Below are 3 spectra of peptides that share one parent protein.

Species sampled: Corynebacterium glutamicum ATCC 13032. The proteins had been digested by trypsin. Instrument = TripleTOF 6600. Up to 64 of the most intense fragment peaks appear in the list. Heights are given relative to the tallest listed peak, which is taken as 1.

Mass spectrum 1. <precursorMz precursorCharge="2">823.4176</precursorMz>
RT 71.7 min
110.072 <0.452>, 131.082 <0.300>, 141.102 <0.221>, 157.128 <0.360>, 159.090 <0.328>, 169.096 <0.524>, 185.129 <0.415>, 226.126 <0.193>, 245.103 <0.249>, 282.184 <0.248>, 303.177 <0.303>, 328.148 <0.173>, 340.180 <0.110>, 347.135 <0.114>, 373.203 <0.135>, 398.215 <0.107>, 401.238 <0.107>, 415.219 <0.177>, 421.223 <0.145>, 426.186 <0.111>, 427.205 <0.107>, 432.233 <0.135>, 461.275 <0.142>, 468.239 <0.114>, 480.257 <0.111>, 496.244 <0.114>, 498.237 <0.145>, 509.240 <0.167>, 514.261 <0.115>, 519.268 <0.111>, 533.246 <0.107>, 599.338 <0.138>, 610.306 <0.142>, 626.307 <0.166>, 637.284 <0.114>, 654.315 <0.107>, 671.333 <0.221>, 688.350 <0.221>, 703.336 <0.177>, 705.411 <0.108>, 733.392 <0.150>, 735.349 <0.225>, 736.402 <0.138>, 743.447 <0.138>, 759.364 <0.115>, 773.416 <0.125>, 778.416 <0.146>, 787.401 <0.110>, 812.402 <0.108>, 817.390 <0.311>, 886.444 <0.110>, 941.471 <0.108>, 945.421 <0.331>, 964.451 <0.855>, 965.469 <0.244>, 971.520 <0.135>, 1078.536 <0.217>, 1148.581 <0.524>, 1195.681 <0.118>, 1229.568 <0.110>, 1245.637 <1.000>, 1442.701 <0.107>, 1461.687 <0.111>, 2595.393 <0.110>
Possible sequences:
1) LASEPALFEQQWAR: 0.99
Ion assignments: imm. W at 159.090 | b(2) at 185.129 | y(3) at 432.233 | y(5)-17 at 671.333 | y(5) at 688.350 | y(6) at 817.390 | y(7) at 964.451 | y(9) at 1148.581 | y(10) at 1245.637 | y(12) at 1461.687

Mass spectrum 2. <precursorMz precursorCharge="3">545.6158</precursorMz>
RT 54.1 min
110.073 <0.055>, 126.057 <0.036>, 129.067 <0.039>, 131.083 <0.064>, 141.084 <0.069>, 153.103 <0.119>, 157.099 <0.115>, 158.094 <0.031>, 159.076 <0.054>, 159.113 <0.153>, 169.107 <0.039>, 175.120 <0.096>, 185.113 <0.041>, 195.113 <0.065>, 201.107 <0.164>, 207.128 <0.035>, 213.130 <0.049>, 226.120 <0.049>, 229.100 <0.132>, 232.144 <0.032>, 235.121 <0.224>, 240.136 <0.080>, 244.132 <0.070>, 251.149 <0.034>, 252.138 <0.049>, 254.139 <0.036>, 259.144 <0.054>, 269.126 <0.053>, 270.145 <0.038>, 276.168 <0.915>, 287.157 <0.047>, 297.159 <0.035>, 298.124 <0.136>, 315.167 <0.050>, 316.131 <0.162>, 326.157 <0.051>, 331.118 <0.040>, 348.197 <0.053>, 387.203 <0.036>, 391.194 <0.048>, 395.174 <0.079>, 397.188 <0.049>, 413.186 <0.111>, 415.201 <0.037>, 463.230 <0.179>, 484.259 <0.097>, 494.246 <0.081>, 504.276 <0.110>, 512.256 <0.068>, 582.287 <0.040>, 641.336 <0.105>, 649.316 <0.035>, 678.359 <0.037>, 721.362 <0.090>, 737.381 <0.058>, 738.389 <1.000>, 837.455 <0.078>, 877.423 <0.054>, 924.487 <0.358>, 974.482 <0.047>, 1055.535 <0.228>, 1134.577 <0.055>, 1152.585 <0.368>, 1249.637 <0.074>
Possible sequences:
1) ASVGAPPMSVPHLDTR: 0.99
Ion assignments: imm. H at 110.073 | internal GA at 129.067 | a(2) at 131.083 | internal VG at 157.099 | y(1)-17 at 158.094 | b(2) at 159.076 | y(1) at 175.120 | internal PP at 195.113 | internal PM-28 at 201.107 | internal GAP at 226.120 | internal PM at 229.100 | internal PH at 235.121 | b(3)-18 at 240.136 | y(4)-17^2 at 244.132 | internal HL at 251.149 | y(2)-17 at 259.144 | y(2) at 276.168 | b(4)-18 at 297.159 | internal PMS-18 at 298.124 | b(4) at 315.167 | internal PMS at 316.131 | y(3) at 391.194 | internal APPM at 397.188 | internal PPMS at 413.186 | internal PMSV at 415.201 | internal PHLD at 463.230 | y(4) at 504.276 | internal PPMSV at 512.256 | y(5) at 641.336 | internal PMSVPH at 649.316 | y(6)-17 at 721.362 | y(6) at 738.389 | y(7) at 837.455 | y(8) at 924.487 | y(9) at 1055.535 | y(10)-18 at 1134.577 | y(10) at 1152.585 | y(11) at 1249.637

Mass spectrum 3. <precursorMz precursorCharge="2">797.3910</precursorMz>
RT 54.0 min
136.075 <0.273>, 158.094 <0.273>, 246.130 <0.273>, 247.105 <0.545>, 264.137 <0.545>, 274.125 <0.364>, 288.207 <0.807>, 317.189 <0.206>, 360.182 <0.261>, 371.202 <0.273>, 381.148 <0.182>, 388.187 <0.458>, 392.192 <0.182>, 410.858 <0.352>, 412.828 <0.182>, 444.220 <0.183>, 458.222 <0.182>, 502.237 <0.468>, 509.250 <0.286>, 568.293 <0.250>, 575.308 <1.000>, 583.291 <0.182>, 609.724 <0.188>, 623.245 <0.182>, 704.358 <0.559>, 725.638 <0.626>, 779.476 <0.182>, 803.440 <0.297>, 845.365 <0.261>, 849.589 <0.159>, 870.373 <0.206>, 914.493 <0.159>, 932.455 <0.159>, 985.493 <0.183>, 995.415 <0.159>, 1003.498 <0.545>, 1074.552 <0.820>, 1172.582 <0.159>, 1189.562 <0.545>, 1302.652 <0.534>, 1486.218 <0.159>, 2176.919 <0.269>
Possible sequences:
1) QYLDAAEVEGTEIR: 0.99
Ion assignments: imm. Y at 136.075 | y(1)-17 at 158.094 | a(2) at 264.137 | y(2) at 288.207 | b(3)-17 at 388.187 | y(8)-17^2 at 458.222 | b(4)-18 at 502.237 | y(5) at 575.308 | y(6) at 704.358 | y(7) at 803.440 | y(8) at 932.455 | y(9)-18 at 985.493 | y(9) at 1003.498 | y(10) at 1074.552 | y(11) at 1189.562 | y(12) at 1302.652

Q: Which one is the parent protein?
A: Malate:quinone oxidoreductase (mqo, O69282).

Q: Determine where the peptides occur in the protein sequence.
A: QYLDAAEVEGTEIR (196-209), ASVGAPPMSVPHLDTR (296-311), LASEPALFEQQWAR (477-490).

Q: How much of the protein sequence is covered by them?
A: They account for 44 of the protein's 500 residues (9%).